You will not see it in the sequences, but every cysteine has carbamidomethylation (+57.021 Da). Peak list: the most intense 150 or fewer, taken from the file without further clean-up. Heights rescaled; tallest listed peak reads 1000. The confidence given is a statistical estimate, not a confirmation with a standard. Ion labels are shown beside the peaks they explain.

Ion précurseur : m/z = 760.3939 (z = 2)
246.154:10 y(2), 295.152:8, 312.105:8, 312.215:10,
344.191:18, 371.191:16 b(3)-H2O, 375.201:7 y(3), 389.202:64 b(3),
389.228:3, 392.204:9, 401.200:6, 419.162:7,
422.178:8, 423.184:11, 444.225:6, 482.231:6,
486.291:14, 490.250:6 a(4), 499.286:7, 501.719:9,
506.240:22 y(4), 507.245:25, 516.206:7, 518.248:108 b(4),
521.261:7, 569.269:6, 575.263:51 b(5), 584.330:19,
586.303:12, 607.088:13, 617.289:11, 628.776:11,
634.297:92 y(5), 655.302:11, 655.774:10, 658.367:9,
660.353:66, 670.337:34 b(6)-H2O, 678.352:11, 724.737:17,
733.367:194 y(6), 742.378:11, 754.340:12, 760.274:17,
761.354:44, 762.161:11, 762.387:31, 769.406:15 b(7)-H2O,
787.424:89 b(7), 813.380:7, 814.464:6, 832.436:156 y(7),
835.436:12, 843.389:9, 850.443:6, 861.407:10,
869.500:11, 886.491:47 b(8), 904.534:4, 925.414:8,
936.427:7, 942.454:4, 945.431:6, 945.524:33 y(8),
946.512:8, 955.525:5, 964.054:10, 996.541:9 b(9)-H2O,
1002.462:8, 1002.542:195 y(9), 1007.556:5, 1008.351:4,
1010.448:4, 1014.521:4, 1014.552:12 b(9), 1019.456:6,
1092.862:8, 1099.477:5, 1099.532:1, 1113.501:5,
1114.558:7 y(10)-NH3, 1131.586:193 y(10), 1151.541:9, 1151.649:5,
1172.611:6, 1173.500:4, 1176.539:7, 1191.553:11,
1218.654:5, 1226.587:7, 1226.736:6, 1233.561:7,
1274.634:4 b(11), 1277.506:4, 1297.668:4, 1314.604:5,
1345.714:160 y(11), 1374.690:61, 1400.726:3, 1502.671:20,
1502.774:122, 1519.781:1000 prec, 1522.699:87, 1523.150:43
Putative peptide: SSK(hib)EGLVVQMEAR
ID confidence: 0.90
Mods: hydroxyisobutyrylation on K3 | Formula: C63H110N18O23S | Mass error: +1.4 ppm | Matched intensity: 70% | Backbone bonds with an ion: 10 of 12 | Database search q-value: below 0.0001 | Protein match: Cingulin-like protein 1 (Cgnl1, Q6AW69) | Position in protein: 1138-1150 | Neutral mass: 1518.773 Da

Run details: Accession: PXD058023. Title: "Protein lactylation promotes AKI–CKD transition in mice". The material is from Mus musculus. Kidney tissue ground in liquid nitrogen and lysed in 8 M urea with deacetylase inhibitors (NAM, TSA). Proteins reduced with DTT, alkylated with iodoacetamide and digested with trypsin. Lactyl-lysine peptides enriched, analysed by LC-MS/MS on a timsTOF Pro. Experimental condition: material: kidney. Cleaved with trypsin. Recorded on timsTOF Pro. The software merged each recognised isotope cluster into one peak at charge 1.